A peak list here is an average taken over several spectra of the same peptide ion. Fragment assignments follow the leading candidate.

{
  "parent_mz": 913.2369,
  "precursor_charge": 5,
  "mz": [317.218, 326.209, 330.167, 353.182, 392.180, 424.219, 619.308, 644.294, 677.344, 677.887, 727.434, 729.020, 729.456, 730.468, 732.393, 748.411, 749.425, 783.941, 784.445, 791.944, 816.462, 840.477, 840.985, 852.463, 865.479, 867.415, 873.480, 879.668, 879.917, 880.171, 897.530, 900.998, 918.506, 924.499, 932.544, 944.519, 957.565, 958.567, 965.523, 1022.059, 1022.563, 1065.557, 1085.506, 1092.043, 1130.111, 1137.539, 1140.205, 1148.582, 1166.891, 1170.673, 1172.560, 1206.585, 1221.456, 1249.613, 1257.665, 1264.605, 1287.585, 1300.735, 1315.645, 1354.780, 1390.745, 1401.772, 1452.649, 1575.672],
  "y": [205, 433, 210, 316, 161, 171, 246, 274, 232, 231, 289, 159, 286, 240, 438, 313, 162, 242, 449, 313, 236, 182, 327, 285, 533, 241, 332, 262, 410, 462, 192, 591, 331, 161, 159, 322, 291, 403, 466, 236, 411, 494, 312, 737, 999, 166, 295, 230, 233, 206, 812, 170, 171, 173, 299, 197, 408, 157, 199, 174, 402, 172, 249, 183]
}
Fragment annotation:
y32+++: 1172.560
y20++: 1092.043
b6+: 732.393
y10+: 918.506
y13+: 1257.665
y31+++: 1140.205
b5+: 619.308
y7+: 677.344
y21++: 1148.582
y7-H2O++: 330.167
y3+: 317.218
y23++: 1249.613
int YDL: 392.180
First choice: VQYDLIVTN[Deamidated]PPYVDAEDMSDLPNEYRHEPELGLASGTDGLK
Posterior probability: 90%
Also possible: -
Molecular formula: C200H305N49O71S
Calculated monoisotopic mass: 4561.1483 Da
Intensity explained: 22%
Bonds covered: 11 of 40
Protein: Ribosomal protein uL3 glutamine methyltransferase (prmB, P39199)
Order taken from the database: V1-L5, V7-N9, P11-M18, S19-D20, P22-E28, P29-L31, G32-A34, S35-D38, G39-K41

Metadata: The sample was taken from Escherichia coli. The fragmentation method was HCD.